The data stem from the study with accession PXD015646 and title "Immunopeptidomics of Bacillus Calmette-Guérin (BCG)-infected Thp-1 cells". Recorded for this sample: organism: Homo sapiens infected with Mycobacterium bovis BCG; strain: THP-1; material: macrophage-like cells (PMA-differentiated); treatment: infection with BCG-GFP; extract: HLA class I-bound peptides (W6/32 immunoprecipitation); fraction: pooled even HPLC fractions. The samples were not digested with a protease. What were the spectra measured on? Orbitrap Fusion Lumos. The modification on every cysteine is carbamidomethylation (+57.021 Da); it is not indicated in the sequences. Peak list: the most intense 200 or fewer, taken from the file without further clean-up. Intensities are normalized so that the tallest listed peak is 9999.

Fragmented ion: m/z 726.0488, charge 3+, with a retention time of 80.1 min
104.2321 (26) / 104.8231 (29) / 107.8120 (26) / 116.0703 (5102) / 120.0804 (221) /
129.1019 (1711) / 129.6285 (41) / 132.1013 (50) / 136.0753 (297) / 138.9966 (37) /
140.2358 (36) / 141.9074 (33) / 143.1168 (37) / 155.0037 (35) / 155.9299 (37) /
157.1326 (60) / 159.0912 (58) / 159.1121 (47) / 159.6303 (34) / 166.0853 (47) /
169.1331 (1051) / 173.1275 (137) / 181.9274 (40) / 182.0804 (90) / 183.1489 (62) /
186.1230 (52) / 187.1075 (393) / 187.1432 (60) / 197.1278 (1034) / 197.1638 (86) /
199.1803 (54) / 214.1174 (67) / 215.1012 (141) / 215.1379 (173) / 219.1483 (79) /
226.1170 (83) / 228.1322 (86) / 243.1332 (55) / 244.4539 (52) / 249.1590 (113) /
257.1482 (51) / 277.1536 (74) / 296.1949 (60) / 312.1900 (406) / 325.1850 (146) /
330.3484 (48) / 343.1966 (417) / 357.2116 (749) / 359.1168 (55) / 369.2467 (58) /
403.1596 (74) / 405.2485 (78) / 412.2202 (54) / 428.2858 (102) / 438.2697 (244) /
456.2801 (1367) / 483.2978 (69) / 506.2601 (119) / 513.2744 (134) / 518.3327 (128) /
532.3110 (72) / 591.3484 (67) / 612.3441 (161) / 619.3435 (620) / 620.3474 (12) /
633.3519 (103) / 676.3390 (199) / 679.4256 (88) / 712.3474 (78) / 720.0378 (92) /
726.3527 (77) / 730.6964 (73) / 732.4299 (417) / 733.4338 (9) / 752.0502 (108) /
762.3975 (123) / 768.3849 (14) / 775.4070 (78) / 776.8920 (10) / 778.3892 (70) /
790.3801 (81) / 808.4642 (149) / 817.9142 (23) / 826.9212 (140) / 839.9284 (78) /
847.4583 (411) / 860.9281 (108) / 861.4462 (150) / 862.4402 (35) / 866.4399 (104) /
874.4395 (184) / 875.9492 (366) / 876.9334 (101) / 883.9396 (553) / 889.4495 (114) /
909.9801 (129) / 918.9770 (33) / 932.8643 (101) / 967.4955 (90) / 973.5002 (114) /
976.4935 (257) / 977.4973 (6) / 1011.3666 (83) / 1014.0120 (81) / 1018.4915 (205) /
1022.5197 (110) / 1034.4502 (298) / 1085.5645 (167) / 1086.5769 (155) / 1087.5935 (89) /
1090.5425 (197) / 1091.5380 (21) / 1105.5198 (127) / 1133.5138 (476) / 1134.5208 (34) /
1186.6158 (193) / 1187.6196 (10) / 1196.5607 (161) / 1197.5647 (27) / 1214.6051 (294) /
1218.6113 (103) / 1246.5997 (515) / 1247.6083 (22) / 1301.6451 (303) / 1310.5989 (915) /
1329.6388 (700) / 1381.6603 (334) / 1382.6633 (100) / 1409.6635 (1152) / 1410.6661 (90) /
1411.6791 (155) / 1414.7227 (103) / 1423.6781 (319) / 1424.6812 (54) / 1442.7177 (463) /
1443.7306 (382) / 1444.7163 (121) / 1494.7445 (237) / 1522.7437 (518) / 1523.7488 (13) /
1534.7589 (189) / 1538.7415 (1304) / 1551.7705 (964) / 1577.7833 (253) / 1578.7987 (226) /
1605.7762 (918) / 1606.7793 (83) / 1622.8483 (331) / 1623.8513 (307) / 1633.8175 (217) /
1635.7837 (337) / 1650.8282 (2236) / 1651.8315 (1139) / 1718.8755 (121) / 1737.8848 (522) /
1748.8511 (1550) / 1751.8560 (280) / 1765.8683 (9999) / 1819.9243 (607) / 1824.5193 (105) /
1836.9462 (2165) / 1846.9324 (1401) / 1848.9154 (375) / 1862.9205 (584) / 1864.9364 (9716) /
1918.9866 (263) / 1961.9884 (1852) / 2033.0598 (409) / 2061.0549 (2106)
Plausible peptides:
1) DVKIYLDENYERINVPVP: 0.99
Mods: none
Chemical formula: C99H154N24O31
Monoisotopic mass: 2175.1212 Da
Precursor error: +1.6 ppm
Matched intensity: 62%
Residues the ladder does not order: D1-V2, Y10-R12, I13-N14
Fragment assignments: y1 at 116.0703, imm Y at 136.0753, int(NV-CO) at 186.1230, a2 at 187.1075, y2-H2O at 197.1278, int(NV) at 214.1174, b2 at 215.1012, y2 at 215.1379, int(IN) at 228.1322, int(IY-CO) at 249.1590, int(IY) at 277.1536, int(VPV) at 296.1949, y3 at 312.1900, b3-H2O at 325.1850, b3 at 343.1966, int(DEN) at 359.1168, int(KIY) at 405.2485, a4 at 428.2858, b4-H2O at 438.2697, b4 at 456.2801, int(ERIN) at 513.2744, int(KIYL) at 518.3327, a5 at 591.3484, b5 at 619.3435, b5 13C at 620.3474, parent-H2O+++ at 720.0378, b6 at 732.4299, b6 13C at 733.4338, b7 at 847.4583, y14++ at 860.9281, b14-H2O++ at 874.4395, b8 at 976.4935, b8 13C at 977.4973, b17-NH3++ at 1022.5197, b9 at 1090.5425, b9 13C at 1091.5380, b12 at 1538.7415, b13-H2O at 1633.8175, a14 at 1737.8848, b14-NH3 at 1748.8511, b14 at 1765.8683, a15 at 1836.9462, b15-H2O at 1846.9324, b15 at 1864.9364, b16 at 1961.9884, a17 at 2033.0598, b17 at 2061.0549